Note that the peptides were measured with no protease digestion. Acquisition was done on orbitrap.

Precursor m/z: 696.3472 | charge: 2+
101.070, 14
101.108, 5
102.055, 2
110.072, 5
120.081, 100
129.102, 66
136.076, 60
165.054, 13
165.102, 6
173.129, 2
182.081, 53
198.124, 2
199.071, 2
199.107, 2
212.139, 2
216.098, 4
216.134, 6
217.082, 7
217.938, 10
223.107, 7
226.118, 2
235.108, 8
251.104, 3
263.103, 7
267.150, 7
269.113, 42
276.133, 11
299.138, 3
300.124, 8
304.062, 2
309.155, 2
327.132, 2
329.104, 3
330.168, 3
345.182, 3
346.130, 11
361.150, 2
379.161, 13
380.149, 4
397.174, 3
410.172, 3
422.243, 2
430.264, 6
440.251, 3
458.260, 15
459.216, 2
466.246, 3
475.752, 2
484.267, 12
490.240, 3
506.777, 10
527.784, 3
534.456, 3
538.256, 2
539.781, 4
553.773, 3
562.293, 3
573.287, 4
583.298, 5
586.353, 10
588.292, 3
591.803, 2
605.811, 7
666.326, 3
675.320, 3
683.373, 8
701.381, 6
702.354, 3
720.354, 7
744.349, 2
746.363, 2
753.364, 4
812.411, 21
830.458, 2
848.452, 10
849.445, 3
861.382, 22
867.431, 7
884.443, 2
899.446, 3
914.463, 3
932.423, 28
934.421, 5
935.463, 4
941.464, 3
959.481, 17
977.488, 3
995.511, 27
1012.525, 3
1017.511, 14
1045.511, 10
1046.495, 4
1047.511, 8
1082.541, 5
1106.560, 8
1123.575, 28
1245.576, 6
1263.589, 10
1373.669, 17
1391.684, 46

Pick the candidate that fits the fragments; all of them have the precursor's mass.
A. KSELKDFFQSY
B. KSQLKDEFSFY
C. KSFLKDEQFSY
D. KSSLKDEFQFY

A
Ion types: b and y; matched: 16 for A, 4 for B, 8 for C and 4 for D.

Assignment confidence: 0.99
Labelled peaks: 120.08 -> immonium F; 136.08 -> immonium Y; 182.08 -> y1; 1391.68 -> precursor; 269.11 -> y2; 1123.58 -> b9; 995.51 -> b8; 458.26 -> b4; 101.07 -> immonium Q; 379.16 -> y3-H2O; 276.13 -> internal FQ; 1263.59 -> y10; 586.35 -> b5; 848.45 -> b7; 235.11 -> internal DF-CO; 1047.51 -> y8; 683.37 -> b6-H2O; 1106.56 -> b9-NH3; 263.10 -> internal DF; 605.81 -> b10++; 217.08 -> internal SE; 701.38 -> b6; 216.13 -> b2; 1245.58 -> y10-H2O; 430.26 -> a4; 934.42 -> y7; 101.11 -> a1; 380.15 -> y3-NH3; 216.10 -> internal QS; 397.17 -> y3; 562.29 -> b9++; 553.77 -> b9-NH3++; 251.10 -> y2-H2O; 410.17 -> internal DFF; 440.25 -> b4-H2O; 345.18 -> b3; 330.17 -> internal SEL; 199.11 -> b2-NH3; 199.07 -> internal SE-H2O; 102.06 -> immonium E; 198.12 -> b2-H2O